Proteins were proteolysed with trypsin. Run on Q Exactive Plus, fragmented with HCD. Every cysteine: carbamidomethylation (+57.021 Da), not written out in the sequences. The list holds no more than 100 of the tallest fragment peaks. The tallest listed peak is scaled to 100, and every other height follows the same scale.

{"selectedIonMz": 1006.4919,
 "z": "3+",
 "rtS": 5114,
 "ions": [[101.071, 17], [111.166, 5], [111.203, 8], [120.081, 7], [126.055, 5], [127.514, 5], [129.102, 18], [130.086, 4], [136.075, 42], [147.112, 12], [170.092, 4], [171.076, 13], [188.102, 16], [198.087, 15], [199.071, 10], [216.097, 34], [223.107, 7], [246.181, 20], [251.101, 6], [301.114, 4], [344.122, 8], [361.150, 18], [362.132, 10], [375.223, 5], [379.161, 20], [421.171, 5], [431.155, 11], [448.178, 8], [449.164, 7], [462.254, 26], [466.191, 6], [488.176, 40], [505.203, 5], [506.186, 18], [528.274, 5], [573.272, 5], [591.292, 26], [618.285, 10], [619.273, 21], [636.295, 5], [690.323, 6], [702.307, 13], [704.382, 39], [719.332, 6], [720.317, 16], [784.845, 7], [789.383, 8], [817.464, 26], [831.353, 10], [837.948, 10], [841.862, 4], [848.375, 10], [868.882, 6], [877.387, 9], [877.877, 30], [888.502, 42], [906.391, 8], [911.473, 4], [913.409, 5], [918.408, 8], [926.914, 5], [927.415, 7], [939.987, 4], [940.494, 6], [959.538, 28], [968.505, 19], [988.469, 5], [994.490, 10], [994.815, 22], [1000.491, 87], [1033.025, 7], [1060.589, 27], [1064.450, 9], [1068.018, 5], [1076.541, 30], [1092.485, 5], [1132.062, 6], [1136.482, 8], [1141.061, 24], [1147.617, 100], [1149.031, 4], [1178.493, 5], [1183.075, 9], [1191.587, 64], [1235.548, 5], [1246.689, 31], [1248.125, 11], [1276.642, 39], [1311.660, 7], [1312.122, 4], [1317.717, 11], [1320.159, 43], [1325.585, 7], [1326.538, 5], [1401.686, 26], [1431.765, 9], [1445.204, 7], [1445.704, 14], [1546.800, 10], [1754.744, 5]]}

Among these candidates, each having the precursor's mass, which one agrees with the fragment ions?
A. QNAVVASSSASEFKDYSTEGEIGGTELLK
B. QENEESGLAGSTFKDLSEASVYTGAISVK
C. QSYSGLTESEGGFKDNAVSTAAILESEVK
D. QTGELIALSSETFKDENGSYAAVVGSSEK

Option C.

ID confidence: very strong
Assignments:
101.071: a1
120.081: F immonium
129.102: y1-H2O
130.086: y1-NH3
136.075: Y immonium
147.112: y1
188.102: a2
198.087: b2-H2O
199.071: b2-NH3
216.097: b2
223.107: int SY-CO
246.181: y2
251.101: int SY
301.114: int DNA
361.150: b3-H2O
362.132: b3-NH3
375.223: y3
379.161: b3
448.178: b4-H2O
449.164: b4-NH3
462.254: y4
466.191: b4
505.203: b5-H2O
506.186: b5-NH3
591.292: y5
618.285: b6-H2O
619.273: b6-NH3
636.295: b6
704.382: y6
719.332: b7-H2O
720.317: b7-NH3
784.845: b15-H2O²⁺
817.464: y7
837.948: y16²⁺
841.862: b16-H2O²⁺
848.375: b8-H2O
877.387: b17-H2O²⁺
877.877: b17-NH3²⁺
888.502: y8
911.473: y17²⁺
926.914: b18-H2O²⁺
927.415: b18-NH3²⁺
939.987: y18²⁺
940.494: y18²⁺+i
959.538: y9
968.505: y19²⁺
1000.491: prec-H2O³⁺
1033.025: y20²⁺
1060.589: y10
1064.450: b10-H2O
1068.018: y21-NH3²⁺
1076.541: y21²⁺
1092.485: b22-NH3²⁺
1132.062: y22-H2O²⁺
1141.061: y22²⁺
1147.617: y11
1149.031: b23-NH3²⁺
1178.493: b12-H2O
1183.075: y23-NH3²⁺
1191.587: y23²⁺
1246.689: y12
1248.125: y24²⁺
1276.642: y25²⁺
1317.717: y13
1320.159: y26²⁺
1326.538: b13-NH3
1401.686: y27²⁺
1431.765: y14
1445.204: y28²⁺
1445.704: y28²⁺+i
1546.800: y15
1754.744: b17-NH3